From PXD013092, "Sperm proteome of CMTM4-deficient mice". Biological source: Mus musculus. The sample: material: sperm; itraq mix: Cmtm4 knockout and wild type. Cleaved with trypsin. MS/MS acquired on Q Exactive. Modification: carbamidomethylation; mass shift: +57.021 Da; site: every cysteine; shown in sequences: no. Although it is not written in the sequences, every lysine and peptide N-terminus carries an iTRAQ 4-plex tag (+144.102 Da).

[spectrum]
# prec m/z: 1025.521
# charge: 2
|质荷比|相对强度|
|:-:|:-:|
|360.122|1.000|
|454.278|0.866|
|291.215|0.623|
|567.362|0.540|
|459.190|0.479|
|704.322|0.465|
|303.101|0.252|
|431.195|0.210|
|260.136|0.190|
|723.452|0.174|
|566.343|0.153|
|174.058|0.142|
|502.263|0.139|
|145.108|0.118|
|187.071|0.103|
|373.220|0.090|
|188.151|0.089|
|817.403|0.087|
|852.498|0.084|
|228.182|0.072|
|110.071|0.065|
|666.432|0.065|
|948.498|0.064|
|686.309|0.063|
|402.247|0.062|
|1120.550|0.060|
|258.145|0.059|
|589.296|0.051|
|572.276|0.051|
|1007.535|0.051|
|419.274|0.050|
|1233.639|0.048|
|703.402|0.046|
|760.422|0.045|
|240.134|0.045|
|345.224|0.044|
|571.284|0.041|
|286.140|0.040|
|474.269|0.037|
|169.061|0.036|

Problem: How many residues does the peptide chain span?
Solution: The peptide is 16 residues long.

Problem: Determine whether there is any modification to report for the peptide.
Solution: No.

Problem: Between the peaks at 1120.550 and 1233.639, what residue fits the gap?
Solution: Delta = 113.089; match: leucine or isoleucine (L/I) (residue mass 113.084).

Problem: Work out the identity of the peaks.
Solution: {"Imm-H": 110.07, "cleaved tag": 145.11, "b1": 260.14, "int. IGD": 286.14, "y1": 291.22, "a2": 345.22, "b2": 373.22, "y2-NH3": 402.25, "y2": 419.27, "a3": 474.27, "b3": 502.26, "y3": 566.34, "b4-H2O": 571.28, "b4": 589.30, "b5-H2O": 686.31, "y4": 703.40, "b5": 704.32, "y5": 760.42, "b6": 817.40, "y7": 948.50, "y9": 1120.55, "y10": 1233.64}

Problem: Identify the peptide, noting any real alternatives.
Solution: DLESDIIGDTSGHFQK, probability 0.99

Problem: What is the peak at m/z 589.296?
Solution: You are looking at b4 at m/z 589.296, which corresponds to the first 4 residues (DLES), charge 1+.